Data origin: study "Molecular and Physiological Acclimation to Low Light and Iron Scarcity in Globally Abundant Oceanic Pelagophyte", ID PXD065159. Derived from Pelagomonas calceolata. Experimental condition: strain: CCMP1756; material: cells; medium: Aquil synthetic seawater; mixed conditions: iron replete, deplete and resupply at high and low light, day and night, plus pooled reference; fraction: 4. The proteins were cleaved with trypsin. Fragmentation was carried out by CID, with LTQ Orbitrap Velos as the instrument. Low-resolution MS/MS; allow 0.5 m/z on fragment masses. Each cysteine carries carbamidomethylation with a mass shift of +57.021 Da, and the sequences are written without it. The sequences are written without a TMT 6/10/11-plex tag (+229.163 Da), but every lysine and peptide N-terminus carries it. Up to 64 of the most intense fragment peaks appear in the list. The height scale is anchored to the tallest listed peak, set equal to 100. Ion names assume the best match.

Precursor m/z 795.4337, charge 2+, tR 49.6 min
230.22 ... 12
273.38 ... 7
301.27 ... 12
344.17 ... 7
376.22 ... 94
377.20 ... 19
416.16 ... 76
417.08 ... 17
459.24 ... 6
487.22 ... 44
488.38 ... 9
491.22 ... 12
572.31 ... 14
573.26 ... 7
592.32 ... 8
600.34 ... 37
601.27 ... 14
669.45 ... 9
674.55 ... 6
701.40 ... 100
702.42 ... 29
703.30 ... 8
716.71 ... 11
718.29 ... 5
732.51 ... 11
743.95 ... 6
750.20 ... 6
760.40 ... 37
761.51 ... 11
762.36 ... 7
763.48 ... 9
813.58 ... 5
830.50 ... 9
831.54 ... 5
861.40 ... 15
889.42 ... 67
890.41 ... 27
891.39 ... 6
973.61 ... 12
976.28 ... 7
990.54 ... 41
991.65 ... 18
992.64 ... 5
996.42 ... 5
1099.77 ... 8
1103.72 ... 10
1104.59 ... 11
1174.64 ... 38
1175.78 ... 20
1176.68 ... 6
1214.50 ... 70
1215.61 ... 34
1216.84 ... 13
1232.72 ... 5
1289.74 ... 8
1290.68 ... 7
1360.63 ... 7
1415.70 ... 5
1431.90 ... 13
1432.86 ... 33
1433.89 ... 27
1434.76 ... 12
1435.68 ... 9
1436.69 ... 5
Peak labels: 376.22 y1 +K | 491.22 y2 +D | 701.40 y4 +PL | 830.50 y5 +E | 990.54 y6 +C | 1103.72 y7 +I | 1174.64 y8 +A | 1289.74 y9 +D | 301.27 b1 +A | 416.16 b2 +D | 487.22 b3 +A | 600.34 b4 +I | 760.40 b5 +C | 889.42 b6 +E | 1214.50 b9 +PLD | 459.24 a3 | 572.31 a4 | 861.40 a6 | 377.20 y1 13C | 417.08 b2 13C | 488.38 b3 13C | 601.27 b4 13C | 702.42 y4 13C | 761.51 b5 13C | 831.54 y5 13C | 890.41 b6 13C | 991.65 y6 13C | 1175.78 y8 13C | 1215.61 b9 13C | 1290.68 y9 13C
Proposed peptide: ADAICEPLDK
P(correct): 0.99
Molecular formula: C63[13C]8H118N14[15N]2O22S | Theoretical neutral mass: 1588.8536 Da | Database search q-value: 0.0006 | From protein: TATA-binding protein interacting (TIP20) domain-containing protein (PECAL_5P16720, A0A8J2X381) | Location: 1139-1148 | Taxon: Pelagomonas calceolata | Residues whose order the peaks leave open: P7-L8